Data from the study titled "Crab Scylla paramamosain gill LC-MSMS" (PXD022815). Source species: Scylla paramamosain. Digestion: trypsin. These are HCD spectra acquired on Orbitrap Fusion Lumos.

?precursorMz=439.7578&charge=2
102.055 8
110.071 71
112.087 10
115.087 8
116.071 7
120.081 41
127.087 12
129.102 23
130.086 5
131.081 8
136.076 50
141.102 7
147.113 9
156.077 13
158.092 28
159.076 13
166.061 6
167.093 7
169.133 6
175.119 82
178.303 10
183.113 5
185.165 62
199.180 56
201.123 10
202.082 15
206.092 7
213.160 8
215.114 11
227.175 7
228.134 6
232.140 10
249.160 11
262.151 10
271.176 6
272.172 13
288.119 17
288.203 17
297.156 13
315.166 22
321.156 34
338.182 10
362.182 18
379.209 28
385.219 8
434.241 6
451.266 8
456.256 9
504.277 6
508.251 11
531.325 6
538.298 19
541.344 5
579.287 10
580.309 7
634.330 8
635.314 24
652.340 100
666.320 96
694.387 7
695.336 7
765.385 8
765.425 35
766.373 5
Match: IINSLYR (very high, 99%)
PTMs: none
Molecular formula: C40H67N11O11
Calculated mass: 877.5022 Da
Mass error: -1.3 ppm
Matched intensity: 43%
Bond coverage: 6 of 6
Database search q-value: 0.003
Protein's organism: Scylla paramamosain
Peptide ends: one end was not made by the enzyme
Identified fragments: y1 175.12, y2 338.18, y3 451.27, y4 538.30, y5 652.34, y6 765.43, b2 227.18, y1-NH3 158.09, y2-NH3 321.16, y3-NH3 434.24, y5-H2O 634.33, y5-NH3 635.31, a2 199.18, internal-INS-H2O 297.16, internal-INS 315.17, imm(R-NH3) 112.09, imm(Y) 136.08